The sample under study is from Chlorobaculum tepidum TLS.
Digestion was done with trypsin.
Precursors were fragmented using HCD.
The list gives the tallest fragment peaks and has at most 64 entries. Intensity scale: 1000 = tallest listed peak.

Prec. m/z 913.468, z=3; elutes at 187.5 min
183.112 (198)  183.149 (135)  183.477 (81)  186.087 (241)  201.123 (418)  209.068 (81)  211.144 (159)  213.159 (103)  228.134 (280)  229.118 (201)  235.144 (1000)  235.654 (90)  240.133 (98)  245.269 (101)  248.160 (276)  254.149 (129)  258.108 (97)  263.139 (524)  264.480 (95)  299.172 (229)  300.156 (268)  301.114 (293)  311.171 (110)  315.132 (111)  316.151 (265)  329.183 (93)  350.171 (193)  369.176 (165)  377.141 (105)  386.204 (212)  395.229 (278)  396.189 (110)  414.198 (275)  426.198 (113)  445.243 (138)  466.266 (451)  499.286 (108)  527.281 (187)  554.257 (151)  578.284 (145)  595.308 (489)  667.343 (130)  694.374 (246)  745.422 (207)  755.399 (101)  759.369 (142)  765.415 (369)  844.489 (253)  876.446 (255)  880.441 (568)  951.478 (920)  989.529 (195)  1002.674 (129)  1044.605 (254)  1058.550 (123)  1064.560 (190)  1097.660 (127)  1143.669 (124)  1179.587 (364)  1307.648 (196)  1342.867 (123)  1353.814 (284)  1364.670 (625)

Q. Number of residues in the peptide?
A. It has 27 residues.

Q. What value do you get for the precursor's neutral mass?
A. Computed: 2737.382 Da. Method: (m/z − 1.00728) × 3.

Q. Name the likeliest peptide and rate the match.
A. YVSLDLGQLSANLGGADIADAVEAFTK, probability 99%

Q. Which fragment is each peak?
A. a2 = 235.144, y9 = 951.478, y14 = 1364.670, y8 = 880.441, b2 = 263.139, y5 = 595.308, y4 = 466.266, int(SL) = 201.123, y7 = 765.415, y11 = 1179.587, int(GGAD) = 301.114, y3 = 395.229, y2 = 248.160, int(DLGQ) = 414.198, int(ADI) = 300.156, int(SLD) = 316.151, b8 = 876.446, y6 = 694.374, int(GQ) = 186.087, int(LGQ) = 299.172, int(GQLS) = 386.204, int(LD) = 229.118, int(SL-H2O) = 183.112, y13 = 1307.648, b9 = 989.529, b3 = 350.171, y10 = 1064.560, b5 = 578.284, b4-H2O = 445.243, b10-H2O = 1058.550, int(QLS-H2O) = 311.171, int(ADA) = 258.108, int(QLS) = 329.183
Likely interfering peptide: GAVNAEVTITLASGTPIVSIVTIGAVER [z=3] - b3 = 228.134, y7 = 745.422, y8 = 844.489, y10 = 1044.605, y11 = 1143.669, y13 = 1353.814